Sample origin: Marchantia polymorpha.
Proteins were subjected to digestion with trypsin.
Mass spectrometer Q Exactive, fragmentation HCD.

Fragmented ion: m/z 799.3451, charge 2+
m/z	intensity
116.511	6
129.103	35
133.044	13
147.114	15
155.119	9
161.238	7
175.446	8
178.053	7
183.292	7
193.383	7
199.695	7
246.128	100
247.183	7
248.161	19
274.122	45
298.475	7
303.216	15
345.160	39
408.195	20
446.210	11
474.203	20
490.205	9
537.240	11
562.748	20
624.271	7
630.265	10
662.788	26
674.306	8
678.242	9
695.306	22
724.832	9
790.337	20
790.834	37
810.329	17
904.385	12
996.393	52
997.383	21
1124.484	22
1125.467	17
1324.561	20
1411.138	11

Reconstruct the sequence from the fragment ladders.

The precursor at m/z 799.3451 with charge 2+ has a neutral mass of 1596.676 Da.

The y series is read from the C-terminus and starts from water plus a proton (19.018):
y1 147.114: +128.096 = K
y2 248.161: +101.047 = T
y3 408.195: +160.034 = C(+57.02)
y4 537.240: +129.045 = E
y5 624.271: +87.031 = S
y6 695.306: +71.035 = A
y7 810.329: +115.023 = D
y? 996.393: +186.064 = perhaps W, or A + D, or E + G (order unknown)
y? 1124.484: +128.091 = K
y? 1324.561: +200.077 = perhaps A + E (order unknown)
Last y ion to whole peptide (MH+): 273.12 = perhaps C(+57.02) + L/I, or S + W (order unknown)

b series read N-terminus first; origin at a proton (1.007):
b2 274.122: +273.115 = perhaps C(+57.02) + L/I, or S + W (order unknown)
b3 345.160: +71.038 = A
b4 474.203: +129.043 = E

These steps get as far as <gap 273.115>AEK<gap 186.064>DASEC(cam)TK, leaving the gaps open.

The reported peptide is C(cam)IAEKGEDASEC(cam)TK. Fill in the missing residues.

C(cam)I weighs 273.115, for the gap of 273.115.
GE weighs 186.064, for the gap of 186.064.
Peptide mass: 1596.676 Da (calculated).

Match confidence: 0.99
Ion assignments:
y1-H2O 129.103
a1 133.044
y1 147.114
a2 246.128
y2 248.161
b2 274.122
b3 345.160
y3 408.195
a4 446.210
b4 474.203
y4 537.240
y10^2+ 562.748
y5 624.271
y12^2+ 662.788
y6 695.306
parent-H2O^2+ 790.337
parent-NH3^2+ 790.834
y7 810.329
y9 996.393
y10 1124.484
y12 1324.561